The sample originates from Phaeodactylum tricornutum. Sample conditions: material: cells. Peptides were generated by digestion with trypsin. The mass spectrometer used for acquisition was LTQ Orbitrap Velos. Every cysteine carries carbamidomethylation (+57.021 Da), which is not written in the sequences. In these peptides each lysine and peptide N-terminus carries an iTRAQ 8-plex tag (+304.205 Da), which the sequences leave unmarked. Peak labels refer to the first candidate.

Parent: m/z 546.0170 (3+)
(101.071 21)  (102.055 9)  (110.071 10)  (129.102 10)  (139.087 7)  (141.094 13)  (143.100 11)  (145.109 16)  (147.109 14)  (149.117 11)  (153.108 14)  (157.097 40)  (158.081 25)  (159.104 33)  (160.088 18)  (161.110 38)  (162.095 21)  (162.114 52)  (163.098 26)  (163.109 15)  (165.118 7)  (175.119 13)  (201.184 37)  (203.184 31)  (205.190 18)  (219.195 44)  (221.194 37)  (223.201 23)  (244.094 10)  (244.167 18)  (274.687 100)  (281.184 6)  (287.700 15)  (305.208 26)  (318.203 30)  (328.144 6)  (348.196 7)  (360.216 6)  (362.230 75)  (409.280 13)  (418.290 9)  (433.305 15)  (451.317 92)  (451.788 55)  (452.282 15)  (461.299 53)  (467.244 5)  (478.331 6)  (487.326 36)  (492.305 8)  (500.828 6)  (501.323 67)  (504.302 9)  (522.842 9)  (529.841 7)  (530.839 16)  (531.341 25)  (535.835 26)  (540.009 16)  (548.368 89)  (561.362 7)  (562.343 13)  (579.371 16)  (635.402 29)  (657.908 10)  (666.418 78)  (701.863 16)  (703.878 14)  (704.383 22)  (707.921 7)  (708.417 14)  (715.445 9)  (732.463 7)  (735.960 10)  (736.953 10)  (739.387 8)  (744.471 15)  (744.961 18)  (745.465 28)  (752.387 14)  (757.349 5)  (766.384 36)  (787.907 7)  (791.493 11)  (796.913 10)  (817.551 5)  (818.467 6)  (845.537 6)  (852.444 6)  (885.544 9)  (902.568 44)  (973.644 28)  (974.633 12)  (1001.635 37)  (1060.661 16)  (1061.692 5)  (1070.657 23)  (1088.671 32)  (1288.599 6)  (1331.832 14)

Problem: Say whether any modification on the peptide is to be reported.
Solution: Nope.

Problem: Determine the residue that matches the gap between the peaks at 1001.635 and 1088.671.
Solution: Difference 87.036, in line with serine (S) (residue mass 87.032).

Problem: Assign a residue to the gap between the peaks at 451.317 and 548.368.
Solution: For a gap of 97.051, the match is proline (P), with residue mass 97.053.

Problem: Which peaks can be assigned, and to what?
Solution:
  274.687 y_2++
  287.700 b_2++
  318.203 y_3++
  418.290 b_1
  433.305 y_1-H2O
  451.317 y_1
  451.788 b_6++
  501.323 b_7++
  531.341 y_2-NH3
  535.835 b_8-H2O++
  540.009 parent-H2O+++
  548.368 y_2
  635.402 y_3
  715.445 b_4-NH3
  732.463 b_4
  791.493 y_5
  817.551 a_5
  845.537 b_5
  885.544 b_6-NH3
  902.568 b_6
  973.644 a_7
  1001.635 b_7
  1070.657 b_8-H2O
  1088.671 b_8

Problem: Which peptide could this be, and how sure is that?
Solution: IRGTIGVSPK
Match probability: 0.99
Next best: none

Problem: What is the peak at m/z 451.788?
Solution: m/z 451.788, ion b_6++, the first 6 residues (IRGTIG), charge 2+.

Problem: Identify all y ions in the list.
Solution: y1, y2, y3 and y5.

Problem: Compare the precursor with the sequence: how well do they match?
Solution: m/z calculated: 546.0170. Resulting error: -0.1 ppm.

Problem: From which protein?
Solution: 60S ribosomal protein L7 (PTTT1_LOCUS23247, A0A8J9T5X0), residues 84 to 93.